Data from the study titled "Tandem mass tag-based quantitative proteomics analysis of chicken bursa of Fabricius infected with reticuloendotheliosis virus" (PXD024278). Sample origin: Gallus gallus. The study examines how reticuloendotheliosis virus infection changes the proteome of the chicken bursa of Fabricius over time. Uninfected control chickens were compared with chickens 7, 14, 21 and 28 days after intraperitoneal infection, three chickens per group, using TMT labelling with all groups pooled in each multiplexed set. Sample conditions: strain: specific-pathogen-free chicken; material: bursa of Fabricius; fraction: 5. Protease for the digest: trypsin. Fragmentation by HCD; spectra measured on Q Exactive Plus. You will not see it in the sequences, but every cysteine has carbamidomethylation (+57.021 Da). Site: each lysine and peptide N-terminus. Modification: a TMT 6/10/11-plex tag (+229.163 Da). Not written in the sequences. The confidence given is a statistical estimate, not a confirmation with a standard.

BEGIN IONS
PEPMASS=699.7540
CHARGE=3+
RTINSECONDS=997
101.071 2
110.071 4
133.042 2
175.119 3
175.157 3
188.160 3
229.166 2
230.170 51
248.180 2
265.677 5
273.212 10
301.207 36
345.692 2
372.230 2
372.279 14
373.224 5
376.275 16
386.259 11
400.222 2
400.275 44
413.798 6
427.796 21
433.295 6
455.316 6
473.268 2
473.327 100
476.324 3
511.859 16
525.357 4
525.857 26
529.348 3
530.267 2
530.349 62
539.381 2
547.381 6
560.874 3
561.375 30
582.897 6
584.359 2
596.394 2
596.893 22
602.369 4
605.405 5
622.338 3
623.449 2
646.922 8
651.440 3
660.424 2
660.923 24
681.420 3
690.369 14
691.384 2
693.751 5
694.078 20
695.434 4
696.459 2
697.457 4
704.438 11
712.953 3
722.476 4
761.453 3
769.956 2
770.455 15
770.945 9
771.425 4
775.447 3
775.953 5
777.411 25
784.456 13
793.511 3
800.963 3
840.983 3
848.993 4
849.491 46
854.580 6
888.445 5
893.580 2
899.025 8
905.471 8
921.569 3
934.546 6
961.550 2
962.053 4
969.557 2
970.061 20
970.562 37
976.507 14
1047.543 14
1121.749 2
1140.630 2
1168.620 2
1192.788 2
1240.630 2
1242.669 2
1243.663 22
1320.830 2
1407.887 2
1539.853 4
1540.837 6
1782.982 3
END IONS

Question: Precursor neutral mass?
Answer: 2096.240 Da. Working: subtract the proton mass 1.00728 from the m/z, then multiply by 3.

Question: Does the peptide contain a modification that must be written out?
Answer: No.

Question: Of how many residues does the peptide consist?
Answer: 14 residues in total.

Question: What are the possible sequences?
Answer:
1) AVPKPVAAQSCPGK, probability 99%

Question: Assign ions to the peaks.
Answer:
- 376.275: y1
- 433.295: y2
- 530.349: y3
- 265.677: y3²⁺
- 345.692: y4²⁺
- 777.411: y5
- 905.471: y6
- 976.507: y7
- 1047.543: y8
- 1243.663: y10
- 622.338: y10²⁺
- 800.963: y11²⁺
- 849.491: y12²⁺
- 899.025: y13²⁺
- 301.207: b1
- 400.275: b2
- 854.580: b4
- 427.796: b4²⁺
- 476.324: b5²⁺
- 525.857: b6²⁺
- 1121.749: b7
- 561.375: b7²⁺
- 1192.788: b8
- 596.893: b8²⁺
- 1320.830: b9
- 660.923: b9²⁺
- 704.438: b10²⁺
- 784.456: b11²⁺
- 888.445: y6-NH3
- 840.983: y12-NH3²⁺
- 695.434: b10-H2O²⁺
- 775.447: b11-H2O²⁺
- 273.212: a1
- 372.279: a2
- 693.751: precursor-H2O³⁺
- 694.078: precursor-NH3³⁺
- 455.316: PK internal
- 651.440: VPKP internal
- 722.476: PKPVA internal
- 793.511: PKPVAA internal
- 101.071: immonium Q
- 133.042: immonium C(cam)
- 230.170: whole tag
- 775.953: b11-H2O²⁺+i

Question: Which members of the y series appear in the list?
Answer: y1, y2, y3, y4, y5, y6, y7, y8, y10, y11, y12 and y13.

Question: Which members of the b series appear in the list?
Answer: b1, b2, b4, b5, b6, b7, b8, b9, b10 and b11.